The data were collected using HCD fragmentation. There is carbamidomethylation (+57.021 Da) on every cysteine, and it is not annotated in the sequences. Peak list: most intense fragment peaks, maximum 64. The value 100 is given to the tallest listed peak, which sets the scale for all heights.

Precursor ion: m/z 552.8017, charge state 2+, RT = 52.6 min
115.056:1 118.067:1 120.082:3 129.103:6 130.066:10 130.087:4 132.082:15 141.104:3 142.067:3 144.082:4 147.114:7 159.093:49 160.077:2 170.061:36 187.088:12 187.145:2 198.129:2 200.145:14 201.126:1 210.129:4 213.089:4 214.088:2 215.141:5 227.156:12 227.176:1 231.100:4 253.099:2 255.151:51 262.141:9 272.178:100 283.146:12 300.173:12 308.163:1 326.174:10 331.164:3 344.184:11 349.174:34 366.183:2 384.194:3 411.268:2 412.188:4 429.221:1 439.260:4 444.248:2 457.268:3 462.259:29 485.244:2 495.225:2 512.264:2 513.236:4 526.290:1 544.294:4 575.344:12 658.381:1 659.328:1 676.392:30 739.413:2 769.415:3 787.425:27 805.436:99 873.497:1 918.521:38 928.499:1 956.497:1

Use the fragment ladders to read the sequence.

The precursor, m/z 552.8017 with charge state 2+, has neutral mass 1103.589 Da.

y ions: C-terminus first, starting mass water plus a proton (19.018):
y1 147.114: +128.096 = K
y2 262.141: +115.027 = D
y3 349.174: +87.033 = S
y4 462.259: +113.085 = L/I
y5 575.344: +113.085 = L/I
y6 676.392: +101.048 = T
y7 805.436: +129.044 = E
y8 918.521: +113.085 = L/I
Last y ion to whole peptide (MH+): 186.08 = W

b ladder as read from the N-terminus, with a proton (1.007) as the base:
b2 300.173: +299.166 = a gap, perhaps L/I + W
b3 429.221: +129.048 = E

WIETILSDK is the matched peptide, and its calculated mass is 1103.586 Da. The masses do not tell L from I, so that choice is not read from the ladders.

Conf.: 0.99
What each peak is:
mz,ion
147.114,y1
262.141,y2
349.174,y3
462.259,y4
575.344,y5
676.392,y6
805.436,y7
918.521,y8
300.173,b2
429.221,b3
129.103,y1-H2O
130.087,y1-NH3
331.164,y3-H2O
444.248,y4-H2O
658.381,y6-H2O
787.425,y7-H2O
272.178,a2
544.294,parent-NH3++
187.145,int(TI-CO)
201.126,int(LS)
213.089,int(ET-H2O)
215.141,int(TI)
227.176,int(IL)
231.100,int(ET)
326.174,int(IET-H2O)
344.184,int(IET)
457.268,int(IETI)
159.093,imm. W